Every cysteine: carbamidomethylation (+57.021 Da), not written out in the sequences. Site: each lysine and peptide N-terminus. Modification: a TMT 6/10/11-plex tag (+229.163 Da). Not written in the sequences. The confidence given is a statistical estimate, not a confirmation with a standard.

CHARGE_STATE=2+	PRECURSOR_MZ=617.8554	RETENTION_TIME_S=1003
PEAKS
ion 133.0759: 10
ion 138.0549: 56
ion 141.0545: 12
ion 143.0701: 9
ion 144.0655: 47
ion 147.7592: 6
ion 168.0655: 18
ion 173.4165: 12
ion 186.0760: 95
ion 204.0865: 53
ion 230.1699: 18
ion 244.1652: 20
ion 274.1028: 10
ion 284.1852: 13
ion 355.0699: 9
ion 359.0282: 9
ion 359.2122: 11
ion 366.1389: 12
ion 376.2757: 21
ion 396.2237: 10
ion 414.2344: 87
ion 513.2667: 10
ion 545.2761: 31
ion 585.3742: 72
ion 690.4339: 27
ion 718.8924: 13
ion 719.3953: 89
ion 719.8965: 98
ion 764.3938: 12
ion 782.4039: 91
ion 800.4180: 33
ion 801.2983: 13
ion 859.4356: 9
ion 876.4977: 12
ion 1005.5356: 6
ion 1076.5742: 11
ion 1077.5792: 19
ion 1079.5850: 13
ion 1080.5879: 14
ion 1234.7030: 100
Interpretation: EADNTVK (0.85)
Mods: only the fixed ones
Molecular formula: C47[13C]8H93N11[15N]2O18
Monoisotopic mass: 1233.6971 Da
Precursor mass error: -0.7 ppm
Intensity explained: 19%
Backbone bonds with an ion: 3 of 6
Source protein: Ephrin-B1 (EFNB1, P98172)
Residues: 184-190
Protein's organism: Homo sapiens
Precursor neutral mass: 1233.696 Da
Stretches of unproven order: A2-D3, N4-V6
Interpreted peaks: 1234.7030 precursor, 545.2761 b3, 690.4339 y4, 376.2757 y1, 230.1699 whole tag, 876.4977 y6, 359.2122 b1, 859.4356 b6

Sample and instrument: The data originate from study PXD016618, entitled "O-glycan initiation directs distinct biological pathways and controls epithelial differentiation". The material is from Homo sapiens. Sample details: run type: fraction series; strain: HaCaT; material: keratinocyte cell line; extract: Jacalin lectin enriched desialylated O-glycopeptides; method: TMT10plex, Orbitrap Fusion, HCD/ETD; mixed conditions: wild type, GALNT1 knockout, GALNT2 knockout, GALNT3 knockout (three clones each); fraction: high pH fraction 8. Digestion protease: trypsin.